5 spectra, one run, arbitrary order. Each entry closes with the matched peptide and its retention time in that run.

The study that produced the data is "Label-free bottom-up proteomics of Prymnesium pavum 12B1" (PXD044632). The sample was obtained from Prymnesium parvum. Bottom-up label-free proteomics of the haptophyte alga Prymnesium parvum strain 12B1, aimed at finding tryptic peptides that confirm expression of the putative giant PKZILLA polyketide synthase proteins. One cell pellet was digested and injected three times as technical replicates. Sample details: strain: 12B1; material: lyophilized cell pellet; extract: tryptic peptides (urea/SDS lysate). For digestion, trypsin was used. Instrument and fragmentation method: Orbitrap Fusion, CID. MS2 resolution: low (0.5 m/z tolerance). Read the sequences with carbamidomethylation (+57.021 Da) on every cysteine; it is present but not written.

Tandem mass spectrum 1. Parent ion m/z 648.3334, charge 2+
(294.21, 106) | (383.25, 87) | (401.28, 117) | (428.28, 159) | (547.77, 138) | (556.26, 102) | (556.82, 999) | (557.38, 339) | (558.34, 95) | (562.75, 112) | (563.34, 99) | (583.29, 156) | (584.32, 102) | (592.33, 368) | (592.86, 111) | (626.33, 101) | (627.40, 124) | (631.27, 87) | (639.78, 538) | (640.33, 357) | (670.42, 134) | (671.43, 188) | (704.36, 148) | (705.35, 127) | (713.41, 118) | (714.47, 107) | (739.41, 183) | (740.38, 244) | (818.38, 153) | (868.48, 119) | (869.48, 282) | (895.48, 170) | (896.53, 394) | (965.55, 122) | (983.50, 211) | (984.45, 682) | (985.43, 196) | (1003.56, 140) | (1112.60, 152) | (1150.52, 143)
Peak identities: 294.21 -> y2+; 583.29 -> y5+; 739.41 -> y7+; 868.48 -> y8+; 983.50 -> y9+; 556.26 -> y10++; 428.28 -> b4+; 557.38 -> b5+; 713.41 -> b7+; 984.45 -> b10-H2O+; 639.78 -> precursor-H2O++; 558.34 -> b5+ isotope; 985.43 -> b10-H2O+ isotope
Peptide call: IAKDEGVSAMFK
Assignment confidence: almost certain, 99%
Competing matches: nothing close
RT (min): 55.2

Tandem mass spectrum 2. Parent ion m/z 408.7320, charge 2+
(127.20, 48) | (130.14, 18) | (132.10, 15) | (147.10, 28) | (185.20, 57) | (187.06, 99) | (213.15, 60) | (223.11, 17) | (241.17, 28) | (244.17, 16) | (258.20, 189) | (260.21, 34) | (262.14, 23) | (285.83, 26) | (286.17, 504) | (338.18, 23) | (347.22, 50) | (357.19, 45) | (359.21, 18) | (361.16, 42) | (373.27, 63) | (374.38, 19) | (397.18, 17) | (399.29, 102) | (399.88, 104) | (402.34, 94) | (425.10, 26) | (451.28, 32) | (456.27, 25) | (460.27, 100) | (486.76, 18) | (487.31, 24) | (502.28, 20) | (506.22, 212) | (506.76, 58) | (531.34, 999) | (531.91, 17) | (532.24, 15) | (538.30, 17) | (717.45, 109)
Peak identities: 147.10 -> y1+; 262.14 -> y2+; 361.16 -> y3+; 460.27 -> y4+; 531.34 -> y5+; 717.45 -> y6+; 286.17 -> b2+; 357.19 -> b3+; 456.27 -> b4+; 258.20 -> a2+; 399.88 -> precursor-H2O++
Peptide call: VWAVVDK
Assignment confidence: almost certain, 99%
Competing matches: nothing close
RT (min): 50.4

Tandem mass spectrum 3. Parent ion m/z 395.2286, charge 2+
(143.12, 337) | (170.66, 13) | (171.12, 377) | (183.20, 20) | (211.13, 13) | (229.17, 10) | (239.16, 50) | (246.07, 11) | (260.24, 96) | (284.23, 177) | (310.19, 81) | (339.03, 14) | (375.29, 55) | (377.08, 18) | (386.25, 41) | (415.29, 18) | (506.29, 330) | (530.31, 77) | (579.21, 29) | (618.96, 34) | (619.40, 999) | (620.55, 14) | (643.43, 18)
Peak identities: 260.24 -> y2+; 375.29 -> y3+; 506.29 -> y4+; 619.40 -> y5+; 310.19 -> y5++; 171.12 -> b2+; 284.23 -> b3+; 415.29 -> b4+; 530.31 -> b5+; 643.43 -> b6+; 143.12 -> a2+; 386.25 -> precursor-H2O++; 620.55 -> y5+ isotope
Peptide call: GLLMDLK
Assignment confidence: almost certain, 99%
Competing matches: nothing close
RT (min): 76.2

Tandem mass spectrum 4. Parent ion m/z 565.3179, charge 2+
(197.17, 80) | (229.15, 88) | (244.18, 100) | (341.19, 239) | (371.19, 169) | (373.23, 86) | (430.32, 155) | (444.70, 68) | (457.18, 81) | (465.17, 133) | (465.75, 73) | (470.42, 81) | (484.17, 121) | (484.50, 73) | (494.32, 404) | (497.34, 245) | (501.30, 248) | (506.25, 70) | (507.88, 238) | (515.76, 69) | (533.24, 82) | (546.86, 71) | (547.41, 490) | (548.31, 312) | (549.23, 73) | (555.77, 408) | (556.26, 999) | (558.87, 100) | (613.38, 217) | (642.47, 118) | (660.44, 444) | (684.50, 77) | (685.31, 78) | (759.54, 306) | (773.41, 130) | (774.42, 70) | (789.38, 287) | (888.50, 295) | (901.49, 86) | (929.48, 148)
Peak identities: 244.18 -> y2+; 341.19 -> y3+; 497.34 -> y4+; 660.44 -> y5+; 759.54 -> y6+; 888.50 -> y7+; 444.70 -> y7++; 494.32 -> y8++; 371.19 -> b4+; 789.38 -> b7+; 556.26 -> precursor-H2O++
Peptide call: AAVEVYRPPK
Assignment confidence: almost certain, 99%
Competing matches: nothing close
RT (min): 32.0

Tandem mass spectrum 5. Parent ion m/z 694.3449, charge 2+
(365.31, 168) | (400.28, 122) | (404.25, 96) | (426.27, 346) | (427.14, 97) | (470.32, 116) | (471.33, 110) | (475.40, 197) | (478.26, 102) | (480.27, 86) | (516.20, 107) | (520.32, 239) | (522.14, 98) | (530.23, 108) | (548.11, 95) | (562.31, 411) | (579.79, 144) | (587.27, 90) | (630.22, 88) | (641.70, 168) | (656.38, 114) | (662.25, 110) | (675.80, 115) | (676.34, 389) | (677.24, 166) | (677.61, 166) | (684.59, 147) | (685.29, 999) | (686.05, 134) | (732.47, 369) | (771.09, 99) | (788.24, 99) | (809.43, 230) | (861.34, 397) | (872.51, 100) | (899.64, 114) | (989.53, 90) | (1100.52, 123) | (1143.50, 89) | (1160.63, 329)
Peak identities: 404.25 -> y3+; 475.40 -> y4+; 562.31 -> y5+; 732.47 -> y7+; 861.34 -> y8+; 989.53 -> y9+; 1160.63 -> y11+; 656.38 -> b6+; 809.43 -> b8-NH3+; 685.29 -> precursor-H2O++
Peptide call: NLGNQEGLSATQR
Assignment confidence: almost certain, 99%
Competing matches: nothing close
RT (min): 38.7